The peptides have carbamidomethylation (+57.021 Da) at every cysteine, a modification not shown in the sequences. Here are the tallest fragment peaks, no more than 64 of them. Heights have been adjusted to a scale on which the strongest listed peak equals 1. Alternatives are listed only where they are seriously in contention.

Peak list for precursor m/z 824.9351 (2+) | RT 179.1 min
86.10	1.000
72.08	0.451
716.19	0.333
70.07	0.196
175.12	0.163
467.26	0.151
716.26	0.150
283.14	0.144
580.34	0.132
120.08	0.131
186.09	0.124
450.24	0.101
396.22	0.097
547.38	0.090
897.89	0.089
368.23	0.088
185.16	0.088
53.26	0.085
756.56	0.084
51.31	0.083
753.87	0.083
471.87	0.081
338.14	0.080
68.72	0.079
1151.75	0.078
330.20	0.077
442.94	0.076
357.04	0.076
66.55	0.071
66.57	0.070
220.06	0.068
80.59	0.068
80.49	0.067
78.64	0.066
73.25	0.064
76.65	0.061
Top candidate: ANPIALM[Oxidation]LSATMMLR (confidence 50%); ANPIALMLSATM[Oxidation]MLR (confidence 20%); ANPIALMLSATMM[Oxidation]LR (confidence 15%)
Protein: Isocitrate dehydrogenase [NAD] subunit 1, mitochondrial (CNAG_07851, J9VXW3)
Position in protein: 317-331
Taxon: Cryptococcus neoformans
Peak annotations (first sequence): 70.07 [imm. P] | 86.10 [imm. L/I] | 175.12 [y1] | 186.09 [b2] | 283.14 [b3] | 368.23 [a4] | 396.22 [b4] | 450.24 [b5-NH3] | 467.26 [b5] | 580.34 [b6]

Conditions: Biological source: Cryptococcus neoformans VNI. Conditions of this sample: strain: clinical isolate 2807 (VNI); material: cytoplasmic protein extract of yeast cells; medium: minimal medium. The peptides result from digestion with trypsin. Instrument used: Q Exactive HF.